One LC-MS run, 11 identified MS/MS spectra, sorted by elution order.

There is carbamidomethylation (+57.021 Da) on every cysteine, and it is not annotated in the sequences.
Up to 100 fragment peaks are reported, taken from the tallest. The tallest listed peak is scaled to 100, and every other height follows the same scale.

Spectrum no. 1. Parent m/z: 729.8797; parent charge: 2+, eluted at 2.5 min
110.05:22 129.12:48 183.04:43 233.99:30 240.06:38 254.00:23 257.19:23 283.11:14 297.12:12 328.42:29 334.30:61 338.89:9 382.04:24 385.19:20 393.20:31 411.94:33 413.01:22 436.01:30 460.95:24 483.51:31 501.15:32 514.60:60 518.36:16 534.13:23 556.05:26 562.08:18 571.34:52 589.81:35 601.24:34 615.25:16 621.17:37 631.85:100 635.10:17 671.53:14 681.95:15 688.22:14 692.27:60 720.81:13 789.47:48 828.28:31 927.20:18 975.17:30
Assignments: 601.24 y5, 688.22 y6, 789.47 y7, 257.19 b3, 571.34 b7, 129.12 y1-H2O, 240.06 b3-NH3, 328.42 a4, 385.19 a5, 720.81 precursor-H2O++, 110.05 H immonium
Candidate sequences: {"KGAVGASVTSSTHEK": "very strong"}
Calculated mass: 1457.7474 Da
Bond coverage: 5 of 14

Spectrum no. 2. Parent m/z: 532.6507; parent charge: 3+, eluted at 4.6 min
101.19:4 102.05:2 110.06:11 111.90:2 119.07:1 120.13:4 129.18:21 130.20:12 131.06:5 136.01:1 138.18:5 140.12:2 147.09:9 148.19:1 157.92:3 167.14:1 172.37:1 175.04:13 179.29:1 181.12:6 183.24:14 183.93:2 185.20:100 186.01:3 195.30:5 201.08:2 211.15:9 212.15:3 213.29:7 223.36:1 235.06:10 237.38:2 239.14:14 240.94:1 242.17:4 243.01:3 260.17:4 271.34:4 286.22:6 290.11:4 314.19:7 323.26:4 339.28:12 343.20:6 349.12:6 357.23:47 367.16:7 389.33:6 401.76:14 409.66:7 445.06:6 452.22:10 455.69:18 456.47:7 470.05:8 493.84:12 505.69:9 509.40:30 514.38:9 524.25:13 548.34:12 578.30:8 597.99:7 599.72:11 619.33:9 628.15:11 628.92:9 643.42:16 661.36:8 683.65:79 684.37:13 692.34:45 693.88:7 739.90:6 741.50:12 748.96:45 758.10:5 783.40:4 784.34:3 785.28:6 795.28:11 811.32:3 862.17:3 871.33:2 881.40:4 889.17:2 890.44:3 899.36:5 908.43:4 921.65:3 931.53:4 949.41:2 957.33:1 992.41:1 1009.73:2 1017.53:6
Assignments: 147.09 y1, 260.17 y2, 357.23 y3, 783.40 y7, 1017.53 y9, 509.40 y9++, 692.34 y12++, 748.96 y13++, 213.29 b2, 129.18 y1-H2O, 242.17 y2-H2O, 619.33 y11-H2O++, 683.65 y12-H2O++, 323.26 b3-H2O, 185.20 a2, 110.06 H immonium
Candidate sequences: {"VIQTHPHANKLPLK": "very strong"}
Calculated mass: 1594.9307 Da
Bond coverage: 7 of 13

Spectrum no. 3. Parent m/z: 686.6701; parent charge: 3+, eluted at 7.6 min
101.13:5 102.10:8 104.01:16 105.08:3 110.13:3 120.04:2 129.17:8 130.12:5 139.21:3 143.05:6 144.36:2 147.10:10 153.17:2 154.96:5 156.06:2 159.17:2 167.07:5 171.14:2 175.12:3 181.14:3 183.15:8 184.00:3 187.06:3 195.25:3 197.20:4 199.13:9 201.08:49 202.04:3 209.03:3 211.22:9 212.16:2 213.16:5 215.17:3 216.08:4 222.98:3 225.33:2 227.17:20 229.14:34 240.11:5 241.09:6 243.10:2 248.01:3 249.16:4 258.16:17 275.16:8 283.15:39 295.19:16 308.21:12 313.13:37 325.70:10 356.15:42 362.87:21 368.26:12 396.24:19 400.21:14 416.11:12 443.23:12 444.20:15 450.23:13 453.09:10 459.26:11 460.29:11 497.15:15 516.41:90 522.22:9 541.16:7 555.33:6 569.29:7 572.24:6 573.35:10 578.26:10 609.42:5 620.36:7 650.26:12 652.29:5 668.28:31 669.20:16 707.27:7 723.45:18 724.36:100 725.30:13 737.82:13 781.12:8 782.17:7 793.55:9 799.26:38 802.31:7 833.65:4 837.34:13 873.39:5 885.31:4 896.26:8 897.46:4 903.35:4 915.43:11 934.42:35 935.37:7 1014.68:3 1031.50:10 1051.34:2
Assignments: 147.10 y1, 275.16 y2, 724.36 y6, 362.87 y6++, 837.34 y7, 934.42 y8, 1031.50 y9, 516.41 y9++, 737.82 y13++, 802.31 y14++, 915.43 y16++, 229.14 b2, 896.26 b8, 668.28 b12++, 258.16 y2-NH3, 793.55 y14-H2O++, 308.21 b3-H2O, 201.08 a2, 104.01 M immonium, 110.13 H immonium, 725.30 y6 iso1, 897.46 b8 iso1, 935.37 y8 iso1
Candidate sequences: {"VEPEEPSQMPPLPQSHQK": "very strong"}
Calculated mass: 2056.9888 Da
Bond coverage: 10 of 17

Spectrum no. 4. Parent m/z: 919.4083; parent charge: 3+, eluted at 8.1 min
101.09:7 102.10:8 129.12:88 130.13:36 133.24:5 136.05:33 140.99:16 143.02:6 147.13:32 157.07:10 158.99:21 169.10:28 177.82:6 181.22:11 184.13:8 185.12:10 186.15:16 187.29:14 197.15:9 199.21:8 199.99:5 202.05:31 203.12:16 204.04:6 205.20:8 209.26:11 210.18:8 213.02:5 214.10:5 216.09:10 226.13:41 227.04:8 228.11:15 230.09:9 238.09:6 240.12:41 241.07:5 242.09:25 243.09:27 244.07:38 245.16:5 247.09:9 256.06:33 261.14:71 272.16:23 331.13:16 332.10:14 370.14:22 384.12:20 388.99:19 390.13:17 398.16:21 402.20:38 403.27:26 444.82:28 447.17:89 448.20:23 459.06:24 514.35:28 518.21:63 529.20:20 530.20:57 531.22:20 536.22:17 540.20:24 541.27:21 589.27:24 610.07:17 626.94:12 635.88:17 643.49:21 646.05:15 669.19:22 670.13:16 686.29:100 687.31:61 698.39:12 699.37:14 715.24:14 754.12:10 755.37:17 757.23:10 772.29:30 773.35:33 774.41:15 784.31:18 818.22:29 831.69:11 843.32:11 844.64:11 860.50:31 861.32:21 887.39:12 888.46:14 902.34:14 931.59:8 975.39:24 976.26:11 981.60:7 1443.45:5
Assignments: 147.13 y1, 261.14 y2, 447.17 y3, 518.21 y4, 589.27 y5, 686.29 y6, 773.35 y7, 860.50 y8, 975.39 y9, 242.09 b2, 370.14 b3, 530.20 b4, 772.29 b6, 887.39 b7, 129.12 y1-H2O, 243.09 y2-H2O, 244.07 y2-NH3, 843.32 y8-NH3, 635.88 b12-H2O++, 214.10 a2, 755.37 b6-NH3 or y7-H2O, 136.05 Y immonium, 158.99 W immonium, 448.20 y3 iso1, 531.22 b4 iso1, 774.41 y7 iso1, 861.32 y8 iso1, 976.26 y9 iso1
Candidate sequences: {"IKQCLEDSDAGASNEYDSSPAAWNK": "very strong"}
Calculated mass: 2755.2032 Da
Bond coverage: 14 of 24

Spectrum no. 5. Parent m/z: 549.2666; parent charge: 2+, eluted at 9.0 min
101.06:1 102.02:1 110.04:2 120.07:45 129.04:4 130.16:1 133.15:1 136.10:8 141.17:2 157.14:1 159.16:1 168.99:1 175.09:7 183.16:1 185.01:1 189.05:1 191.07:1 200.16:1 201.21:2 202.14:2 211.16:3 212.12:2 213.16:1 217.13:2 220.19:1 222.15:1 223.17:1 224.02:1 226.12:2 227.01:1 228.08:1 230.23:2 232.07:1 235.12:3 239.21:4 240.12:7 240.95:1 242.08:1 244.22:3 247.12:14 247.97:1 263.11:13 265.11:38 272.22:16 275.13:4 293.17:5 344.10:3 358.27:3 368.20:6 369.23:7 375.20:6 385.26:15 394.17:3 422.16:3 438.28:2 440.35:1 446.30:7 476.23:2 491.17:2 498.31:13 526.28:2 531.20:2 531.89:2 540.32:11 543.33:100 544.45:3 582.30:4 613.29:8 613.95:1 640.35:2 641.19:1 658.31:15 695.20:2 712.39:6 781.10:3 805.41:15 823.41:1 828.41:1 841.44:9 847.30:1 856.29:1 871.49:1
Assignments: 175.09 y1, 375.20 y3, 446.30 y4, 543.33 y5, 272.22 y5++, 658.31 y6, 805.41 y7, 293.17 b2, 358.27 y3-NH3, 526.28 y5-NH3, 263.11 y5-H2O++, 275.13 b2-H2O, 422.16 b3-H2O, 265.11 a2, 540.32 precursor-H2O++, 120.07 F immonium, 136.10 Y immonium, 544.45 y5 iso1
Candidate sequences: {"EYFDPATVR": "very strong"}
Calculated mass: 1096.5189 Da
Bond coverage: 6 of 8

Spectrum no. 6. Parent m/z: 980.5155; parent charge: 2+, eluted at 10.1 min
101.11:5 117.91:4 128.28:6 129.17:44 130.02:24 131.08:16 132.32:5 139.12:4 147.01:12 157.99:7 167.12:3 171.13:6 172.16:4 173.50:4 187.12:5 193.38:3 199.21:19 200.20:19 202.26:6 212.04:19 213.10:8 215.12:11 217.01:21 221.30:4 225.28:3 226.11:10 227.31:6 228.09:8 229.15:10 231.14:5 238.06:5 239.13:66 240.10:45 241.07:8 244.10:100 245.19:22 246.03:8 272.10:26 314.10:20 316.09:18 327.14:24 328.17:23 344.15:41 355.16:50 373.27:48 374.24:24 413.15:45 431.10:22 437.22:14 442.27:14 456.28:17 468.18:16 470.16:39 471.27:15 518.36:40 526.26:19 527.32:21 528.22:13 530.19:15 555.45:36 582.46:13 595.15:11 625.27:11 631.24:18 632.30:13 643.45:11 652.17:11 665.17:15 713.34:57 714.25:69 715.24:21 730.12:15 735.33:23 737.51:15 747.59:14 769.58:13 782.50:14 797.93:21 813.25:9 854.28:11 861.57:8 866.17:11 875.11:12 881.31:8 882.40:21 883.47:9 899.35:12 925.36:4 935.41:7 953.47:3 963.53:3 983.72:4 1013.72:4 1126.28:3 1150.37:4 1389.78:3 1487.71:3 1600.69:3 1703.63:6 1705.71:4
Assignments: 147.01 y1, 518.36 y5, 631.24 y6, 1487.71 y14, 344.15 b3, 899.35 b8, 129.17 y1-H2O, 228.09 y2-H2O, 239.13 b2-H2O, 327.14 b3-NH3, 456.28 b4-NH3, 555.45 b5-NH3, 782.50 b7-H2O, 881.31 b8-H2O, 882.40 b8-NH3, 101.11 a1, 316.09 a3, 229.15 a2 or y2-NH3, 883.47 b8-NH3 iso1
Candidate sequences: {"QKSEVDIVVSEDLNGTVK": "very strong"}
Calculated mass: 1959.0161 Da
Bond coverage: 6 of 17

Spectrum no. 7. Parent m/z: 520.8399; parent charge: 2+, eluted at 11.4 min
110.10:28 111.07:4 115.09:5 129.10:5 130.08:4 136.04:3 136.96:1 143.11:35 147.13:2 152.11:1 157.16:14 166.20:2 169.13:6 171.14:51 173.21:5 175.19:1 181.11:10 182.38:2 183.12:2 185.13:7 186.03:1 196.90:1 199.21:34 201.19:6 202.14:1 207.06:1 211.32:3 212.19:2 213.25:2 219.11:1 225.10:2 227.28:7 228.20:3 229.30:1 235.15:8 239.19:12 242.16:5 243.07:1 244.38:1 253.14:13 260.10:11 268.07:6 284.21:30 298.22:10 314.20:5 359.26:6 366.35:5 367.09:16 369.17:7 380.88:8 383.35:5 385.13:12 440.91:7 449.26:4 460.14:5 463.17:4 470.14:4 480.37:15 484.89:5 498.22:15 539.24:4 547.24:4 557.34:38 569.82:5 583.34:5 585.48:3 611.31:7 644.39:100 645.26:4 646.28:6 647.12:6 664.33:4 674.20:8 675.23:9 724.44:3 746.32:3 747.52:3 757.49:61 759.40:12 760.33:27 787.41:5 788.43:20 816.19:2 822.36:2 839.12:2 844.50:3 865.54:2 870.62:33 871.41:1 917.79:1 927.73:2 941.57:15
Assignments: 147.13 y1, 260.10 y2, 359.26 y3, 557.34 y5, 644.39 y6, 757.49 y7, 870.62 y8, 941.57 y9, 171.14 b2, 284.21 b3, 129.10 y1-H2O, 242.16 y2-H2O, 664.33 b7-H2O, 143.11 a2, 645.26 y6 iso1
Candidate sequences: {"VALISPTVLK": "very strong"}
Calculated mass: 1039.6641 Da
Bond coverage: 8 of 9

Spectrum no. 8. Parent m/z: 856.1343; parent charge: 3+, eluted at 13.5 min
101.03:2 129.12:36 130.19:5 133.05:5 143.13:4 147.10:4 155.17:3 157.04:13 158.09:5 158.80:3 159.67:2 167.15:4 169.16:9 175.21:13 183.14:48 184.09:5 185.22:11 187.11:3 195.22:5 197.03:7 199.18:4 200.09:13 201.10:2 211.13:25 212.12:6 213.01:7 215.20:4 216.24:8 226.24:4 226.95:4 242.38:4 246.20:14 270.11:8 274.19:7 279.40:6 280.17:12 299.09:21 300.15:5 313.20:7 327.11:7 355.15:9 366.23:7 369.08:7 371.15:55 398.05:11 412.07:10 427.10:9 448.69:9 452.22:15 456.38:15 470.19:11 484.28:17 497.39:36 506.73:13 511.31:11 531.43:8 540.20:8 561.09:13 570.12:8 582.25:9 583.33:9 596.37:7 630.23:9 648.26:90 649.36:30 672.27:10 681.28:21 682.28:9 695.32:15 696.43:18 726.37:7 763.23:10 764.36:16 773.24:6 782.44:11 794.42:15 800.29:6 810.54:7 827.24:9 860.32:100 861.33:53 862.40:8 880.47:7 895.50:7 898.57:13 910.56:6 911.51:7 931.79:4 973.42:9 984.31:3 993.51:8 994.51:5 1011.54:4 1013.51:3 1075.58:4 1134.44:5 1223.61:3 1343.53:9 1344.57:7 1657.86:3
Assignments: 175.21 y1, 561.09 y5, 648.26 y6, 763.23 y7, 860.32 y8, 973.42 y9, 1343.53 y12, 672.27 y12++, 185.22 b2, 313.20 b3, 582.25 b6, 695.32 b7, 782.44 b8, 910.56 b9, 1011.54 b10, 506.73 b10++, 1223.61 b12, 630.23 y6-H2O, 167.15 b2-H2O, 764.36 b8-H2O, 497.39 b10-H2O++, 993.51 b10-H2O or y18++, 649.36 y6 iso1, 861.33 y8 iso1, 1344.57 y12 iso1
Candidate sequences: {"LAKPATLSQTIVPICLPDSGLSER": "very strong"}
Calculated mass: 2565.3836 Da
Bond coverage: 14 of 23

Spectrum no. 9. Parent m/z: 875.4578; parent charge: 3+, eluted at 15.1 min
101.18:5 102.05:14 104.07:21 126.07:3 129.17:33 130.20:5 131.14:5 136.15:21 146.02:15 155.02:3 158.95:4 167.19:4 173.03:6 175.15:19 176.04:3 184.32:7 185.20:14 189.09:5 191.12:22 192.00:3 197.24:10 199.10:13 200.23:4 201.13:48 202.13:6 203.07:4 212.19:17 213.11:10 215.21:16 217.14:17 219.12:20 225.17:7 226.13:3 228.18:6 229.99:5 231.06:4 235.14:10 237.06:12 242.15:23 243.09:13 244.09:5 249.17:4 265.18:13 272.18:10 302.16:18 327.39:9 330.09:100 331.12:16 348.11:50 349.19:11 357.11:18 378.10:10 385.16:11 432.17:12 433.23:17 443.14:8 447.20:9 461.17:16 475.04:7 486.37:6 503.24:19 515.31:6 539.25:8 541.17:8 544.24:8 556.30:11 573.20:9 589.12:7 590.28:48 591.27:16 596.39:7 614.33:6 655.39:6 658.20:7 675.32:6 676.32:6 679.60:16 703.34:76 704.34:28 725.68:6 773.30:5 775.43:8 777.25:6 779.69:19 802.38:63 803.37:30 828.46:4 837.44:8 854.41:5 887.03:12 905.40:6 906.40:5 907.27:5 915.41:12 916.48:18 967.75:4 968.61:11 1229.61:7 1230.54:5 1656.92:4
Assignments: 175.15 y1, 503.24 y4, 590.28 y5, 703.34 y6, 802.38 y7, 915.41 y8, 515.31 y9++, 1229.61 y11, 779.69 y14++, 837.44 y15++, 219.12 b2, 348.11 b3, 461.17 b4, 589.12 b5, 385.16 y3-NH3, 573.20 y5-NH3, 330.09 b3-H2O, 443.14 b4-H2O, 191.12 a2, 679.60 y12++ or y18+++, 104.07 M immonium, 136.15 Y immonium, 591.27 y5 iso1, 704.34 y6 iso1, 803.37 y7 iso1, 1230.54 y11 iso1
Candidate sequences: {"MSELQTYVDSLKAENLVLSTNLR": "very strong"}
Calculated mass: 2623.3527 Da
Bond coverage: 14 of 22

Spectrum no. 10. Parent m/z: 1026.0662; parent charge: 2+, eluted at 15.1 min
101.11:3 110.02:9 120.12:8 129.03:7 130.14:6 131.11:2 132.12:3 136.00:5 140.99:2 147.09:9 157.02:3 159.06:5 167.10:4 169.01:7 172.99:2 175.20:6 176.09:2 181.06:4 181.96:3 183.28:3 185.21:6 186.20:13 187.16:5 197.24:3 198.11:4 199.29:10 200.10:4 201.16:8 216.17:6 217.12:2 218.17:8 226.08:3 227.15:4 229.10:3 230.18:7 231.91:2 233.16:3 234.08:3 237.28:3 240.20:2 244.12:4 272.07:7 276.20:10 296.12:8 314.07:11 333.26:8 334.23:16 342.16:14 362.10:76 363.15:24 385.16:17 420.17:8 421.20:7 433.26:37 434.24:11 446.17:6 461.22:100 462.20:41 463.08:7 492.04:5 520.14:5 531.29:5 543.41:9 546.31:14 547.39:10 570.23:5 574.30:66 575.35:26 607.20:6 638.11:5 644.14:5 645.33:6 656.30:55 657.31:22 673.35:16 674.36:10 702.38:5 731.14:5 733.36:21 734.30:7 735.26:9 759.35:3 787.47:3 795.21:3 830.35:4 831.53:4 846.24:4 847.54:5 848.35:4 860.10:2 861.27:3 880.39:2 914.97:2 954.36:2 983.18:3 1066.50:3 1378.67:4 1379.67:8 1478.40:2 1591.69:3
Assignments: 175.20 y1, 276.20 y2, 446.17 y4, 543.41 y5, 1066.50 y10, 362.10 b3, 461.22 b4, 574.30 b5, 673.35 b6, 157.02 y1-H2O, 880.39 b8-H2O, 197.24 a2, 334.23 a3, 433.26 a4, 546.31 a5, 645.33 a6, 656.30 y6 or b6-NH3, 110.02 H immonium, 363.15 b3 iso1, 462.20 b4 iso1, 575.35 b5 iso1
Candidate sequences: {"(pyro)-QLHVLVPQSPPTDLPGLTR": "very strong"}
Calculated mass: 2050.1211 Da
Bond coverage: 9 of 18

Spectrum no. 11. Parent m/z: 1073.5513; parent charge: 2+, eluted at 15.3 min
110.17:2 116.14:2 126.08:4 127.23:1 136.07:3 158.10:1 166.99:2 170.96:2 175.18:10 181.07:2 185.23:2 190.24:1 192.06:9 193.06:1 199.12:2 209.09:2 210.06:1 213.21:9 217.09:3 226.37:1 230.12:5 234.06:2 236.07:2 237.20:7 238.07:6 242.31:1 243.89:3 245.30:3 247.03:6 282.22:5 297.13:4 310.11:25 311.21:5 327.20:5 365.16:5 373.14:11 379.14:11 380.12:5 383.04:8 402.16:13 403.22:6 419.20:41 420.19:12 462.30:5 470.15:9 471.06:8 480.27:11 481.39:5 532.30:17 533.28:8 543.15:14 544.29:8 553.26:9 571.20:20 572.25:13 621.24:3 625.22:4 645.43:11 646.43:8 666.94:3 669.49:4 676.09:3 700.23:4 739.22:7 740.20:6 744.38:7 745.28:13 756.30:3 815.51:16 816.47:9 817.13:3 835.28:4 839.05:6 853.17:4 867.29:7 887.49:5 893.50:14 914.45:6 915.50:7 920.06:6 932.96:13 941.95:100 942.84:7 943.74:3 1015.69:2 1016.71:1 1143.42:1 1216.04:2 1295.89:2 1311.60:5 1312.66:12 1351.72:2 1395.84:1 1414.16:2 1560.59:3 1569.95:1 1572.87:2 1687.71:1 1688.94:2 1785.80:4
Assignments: 175.18 y1, 419.20 y3, 532.30 y4, 645.43 y5, 744.38 y6, 815.51 y7, 1015.69 y9, 941.95 y17++, 835.28 b7, 158.10 y1-NH3, 402.16 y3-NH3, 1395.84 y13-NH3, 247.03 b2-H2O, 237.20 a2, 932.96 y17-H2O++ or y17-NH3++, 420.19 y3 iso1, 533.28 y4 iso1, 816.47 y7 iso1, 1016.71 y9 iso1
Candidate sequences: {"YTPPDCTPAQTVAVIIPFR": "very strong"}
Calculated mass: 2145.0929 Da
Bond coverage: 9 of 18

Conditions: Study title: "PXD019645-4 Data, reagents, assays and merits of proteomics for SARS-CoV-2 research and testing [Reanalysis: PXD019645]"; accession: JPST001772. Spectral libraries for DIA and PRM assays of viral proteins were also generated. Cell lysates digested, fractionated, analysed by LC-MS/MS on an Orbitrap Fusion Lumos. Proteins were digested with trypsin. Acquired on Orbitrap Fusion Lumos. Fragment masses are of low resolution, good to about 0.5 m/z.